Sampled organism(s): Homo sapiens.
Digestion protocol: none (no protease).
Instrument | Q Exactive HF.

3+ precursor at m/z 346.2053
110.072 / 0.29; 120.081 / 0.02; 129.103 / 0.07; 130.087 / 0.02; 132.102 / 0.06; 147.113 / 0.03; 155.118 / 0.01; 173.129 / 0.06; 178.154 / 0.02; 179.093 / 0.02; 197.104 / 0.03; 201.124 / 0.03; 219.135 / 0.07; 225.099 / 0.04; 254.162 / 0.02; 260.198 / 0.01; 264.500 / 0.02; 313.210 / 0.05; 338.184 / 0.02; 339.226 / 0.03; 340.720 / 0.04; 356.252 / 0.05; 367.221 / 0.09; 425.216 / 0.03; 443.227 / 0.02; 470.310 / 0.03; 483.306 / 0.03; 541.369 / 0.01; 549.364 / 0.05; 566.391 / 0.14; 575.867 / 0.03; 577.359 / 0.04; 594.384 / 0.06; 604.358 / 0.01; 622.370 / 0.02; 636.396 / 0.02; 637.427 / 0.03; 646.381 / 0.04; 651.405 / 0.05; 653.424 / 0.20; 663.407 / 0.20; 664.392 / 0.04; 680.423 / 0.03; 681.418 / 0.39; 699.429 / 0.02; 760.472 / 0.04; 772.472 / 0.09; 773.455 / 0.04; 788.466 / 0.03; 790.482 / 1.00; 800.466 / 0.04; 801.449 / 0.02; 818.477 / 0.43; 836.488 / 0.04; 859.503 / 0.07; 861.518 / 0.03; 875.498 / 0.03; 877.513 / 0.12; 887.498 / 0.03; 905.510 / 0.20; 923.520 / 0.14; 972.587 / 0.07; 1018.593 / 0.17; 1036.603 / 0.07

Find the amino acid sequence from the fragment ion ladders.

Neutral mass 1035.594 Da (precursor m/z 346.2053, 3+).

y series, read from the C-terminus, beginning at water plus a proton (19.018):
y1 132.102: +113.084 = L/I
y2 219.135: +87.033 = S
y4 443.227: +224.092 = possibly H + S (order not shown)
Subtract the last y ion from the whole peptide (MH+): 593.37 = a gap, left open

b ladder (N-terminus first), start = proton (1.007):
b2 313.210: +312.203 = a gap consistent with R + R
b ion 594.384: +281.174 = a gap, left open
b ion 681.418: +87.034 = S
b ion 818.477: +137.059 = H
b ion 905.510: +87.033 = S
Gap from the last b ion to MH+ - H2O: 113.08 = L/I

What the steps support is [312.203][281.174]SHSL; they leave the rest open. L stands for leucine or isoleucine, which have the same mass.

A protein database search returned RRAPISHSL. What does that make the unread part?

RR weighs 312.202, for the gap of 312.203.
API weighs 281.174, for the gap of 281.174.
Calculated mass 1035.594 Da; observed 1035.594 Da.

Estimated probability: 0.99
Peak annotations: y1 +L (132.102) | y2 +S (219.135) | y4 +SH (443.227) | b2 +RR (313.210) | b5 +API (594.384) | b6 +S (681.418) | b7 +H (818.477) | b8 +S (905.510) | y2-H2O (201.124) | y3-H2O (338.184) | y4-H2O (425.216) | b3-NH3 (367.221) | b5-NH3 (577.359) | b6-H2O (663.407) | b6-NH3 (664.392) | b7-H2O (800.466) | b7-NH3 (801.449) | b8-H2O (887.498) | a3 (356.252) | a5 (566.391) | a6 (653.424) | a7 (790.482) | a8 (877.513) | p (1036.603) | internal SH-CO (197.104) | internal SH (225.099) | immonium H (110.072)